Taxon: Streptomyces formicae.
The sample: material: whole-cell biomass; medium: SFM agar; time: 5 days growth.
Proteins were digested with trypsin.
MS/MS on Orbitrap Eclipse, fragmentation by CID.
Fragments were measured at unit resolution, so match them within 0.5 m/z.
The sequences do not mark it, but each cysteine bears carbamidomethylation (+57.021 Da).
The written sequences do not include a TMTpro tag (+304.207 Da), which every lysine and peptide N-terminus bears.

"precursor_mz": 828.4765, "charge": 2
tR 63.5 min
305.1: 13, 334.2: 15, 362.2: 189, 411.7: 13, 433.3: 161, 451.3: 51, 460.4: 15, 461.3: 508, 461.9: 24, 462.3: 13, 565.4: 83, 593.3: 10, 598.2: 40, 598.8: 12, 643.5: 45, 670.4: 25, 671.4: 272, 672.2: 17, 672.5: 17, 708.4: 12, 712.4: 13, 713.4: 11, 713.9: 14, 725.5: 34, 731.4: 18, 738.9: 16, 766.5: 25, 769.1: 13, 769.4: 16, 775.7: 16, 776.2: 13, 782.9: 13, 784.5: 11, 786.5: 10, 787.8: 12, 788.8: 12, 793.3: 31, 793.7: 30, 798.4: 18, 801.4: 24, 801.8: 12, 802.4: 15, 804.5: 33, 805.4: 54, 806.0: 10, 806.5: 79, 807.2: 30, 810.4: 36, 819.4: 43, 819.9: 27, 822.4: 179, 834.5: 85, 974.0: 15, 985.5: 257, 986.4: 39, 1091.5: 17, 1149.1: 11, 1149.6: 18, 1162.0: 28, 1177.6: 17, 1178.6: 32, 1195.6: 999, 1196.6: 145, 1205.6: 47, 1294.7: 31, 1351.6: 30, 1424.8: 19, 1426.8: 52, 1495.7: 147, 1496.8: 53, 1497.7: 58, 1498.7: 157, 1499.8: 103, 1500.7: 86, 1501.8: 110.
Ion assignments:
y1 +K	451.3
y2 +N	565.4
y3 +C	725.5
y4 +P	822.4
y5 +Y	985.5
y7 +PI	1195.6
y7(2+)	598.2
y8 +V	1294.7
b1 +G	362.2
b2 +V	461.3
b4 +PI	671.4
b5 +Y	834.5
b7 +PC	1091.5
b8 +N	1205.6
y4-NH3	805.4
y7-NH3	1178.6
a4	643.5
a5	806.5
a2 or y1-H2O	433.3
precursor-H2O(2+)	819.4
y5 iso1	986.4
y7 iso1	1196.6
Likeliest peptide: GVPIYPCNK (prob. 99%)
Elemental formula: C63[13C]14H124N14[15N]4O19S; Precursor mass error: +1.4 ppm; Intensity explained: 68%; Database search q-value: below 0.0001; Taxon: Streptomyces formicae; Observed mass: 1654.938 Da